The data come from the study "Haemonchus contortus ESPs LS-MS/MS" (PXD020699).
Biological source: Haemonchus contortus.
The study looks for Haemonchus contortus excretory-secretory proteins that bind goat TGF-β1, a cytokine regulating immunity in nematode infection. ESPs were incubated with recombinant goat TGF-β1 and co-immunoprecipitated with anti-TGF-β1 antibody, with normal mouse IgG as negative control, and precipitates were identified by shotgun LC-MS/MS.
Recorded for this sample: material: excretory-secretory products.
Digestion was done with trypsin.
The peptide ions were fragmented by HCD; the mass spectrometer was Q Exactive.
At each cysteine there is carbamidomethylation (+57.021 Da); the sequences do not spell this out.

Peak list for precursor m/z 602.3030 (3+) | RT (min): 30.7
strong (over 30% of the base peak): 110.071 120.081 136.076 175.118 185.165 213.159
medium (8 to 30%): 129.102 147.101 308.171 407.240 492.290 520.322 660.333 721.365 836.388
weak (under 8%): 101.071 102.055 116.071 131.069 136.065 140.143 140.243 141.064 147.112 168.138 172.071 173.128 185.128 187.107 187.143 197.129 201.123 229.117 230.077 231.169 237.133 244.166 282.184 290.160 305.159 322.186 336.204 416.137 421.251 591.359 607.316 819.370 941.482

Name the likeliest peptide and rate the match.
* AVHVLANTYDNDAVFR	0.99

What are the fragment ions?
175.118 = y1; 322.186 = y2; 421.251 = y3; 492.290 = y4; 607.316 = y5; 721.365 = y6; 836.388 = y7; 308.171 = b3; 407.240 = b4; 520.322 = b5; 591.359 = b6; 305.159 = y2-17; 819.370 = y7-17; 290.160 = b3-18; 185.128 = internal-LA; 185.165 = internal-VL-28; 213.159 = internal-VL; 230.077 = internal-DN; 237.133 = internal-VH; 336.204 = internal-VHV; 416.137 = internal-DNDA; 110.071 = immonium H; 120.081 = immonium F; 136.076 = immonium Y

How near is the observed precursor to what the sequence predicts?
By calculation the m/z is 602.3041, which means an error of -1.8 ppm.

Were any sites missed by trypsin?
No, none.

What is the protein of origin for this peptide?
GLOBIN domain-containing protein (A0A7I5EC57), residues 89 to 104 (shared; other genes: 1).